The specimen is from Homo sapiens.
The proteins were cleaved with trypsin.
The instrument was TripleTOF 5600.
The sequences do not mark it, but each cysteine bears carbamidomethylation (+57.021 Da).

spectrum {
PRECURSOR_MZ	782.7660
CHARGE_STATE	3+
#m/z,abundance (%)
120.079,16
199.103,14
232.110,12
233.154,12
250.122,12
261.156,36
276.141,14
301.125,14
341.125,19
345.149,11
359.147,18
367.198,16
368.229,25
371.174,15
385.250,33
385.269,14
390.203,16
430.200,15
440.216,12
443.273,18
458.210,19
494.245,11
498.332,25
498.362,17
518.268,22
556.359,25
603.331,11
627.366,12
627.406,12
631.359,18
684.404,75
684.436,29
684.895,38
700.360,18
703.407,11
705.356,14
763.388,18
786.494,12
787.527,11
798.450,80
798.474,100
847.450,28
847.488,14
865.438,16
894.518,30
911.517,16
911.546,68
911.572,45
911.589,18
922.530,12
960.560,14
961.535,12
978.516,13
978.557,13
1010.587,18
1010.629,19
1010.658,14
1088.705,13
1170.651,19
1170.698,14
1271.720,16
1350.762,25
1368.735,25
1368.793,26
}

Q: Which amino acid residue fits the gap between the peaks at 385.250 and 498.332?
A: A difference of 113.082 is observed; it matches leucine or isoleucine (L/I), residue mass 113.084.

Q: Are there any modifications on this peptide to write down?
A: No modification to report.

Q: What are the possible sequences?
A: LFLEQFSIPTCVLNGELPLR
Posterior probability: 99%

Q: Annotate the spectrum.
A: 120.079 (immonium F) | 261.156 (b2) | 368.229 (y3-NH3) | 385.250 (y3) | 498.332 (y4) | 627.366 (y5) | 684.404 (y6) | 798.450 (y7) | 865.438 (b7) | 911.517 (y8) | 978.516 (b8) | 1010.587 (y9) | 1368.735 (y12)

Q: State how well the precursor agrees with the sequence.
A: Calc. m/z 782.7557, error +13.1 ppm.

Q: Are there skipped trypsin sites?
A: None.

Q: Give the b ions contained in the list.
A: b2, b7 and b8.

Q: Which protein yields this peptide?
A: Probable ATP-dependent RNA helicase DDX56 (DDX56, Q9NY93), residues 276 to 295.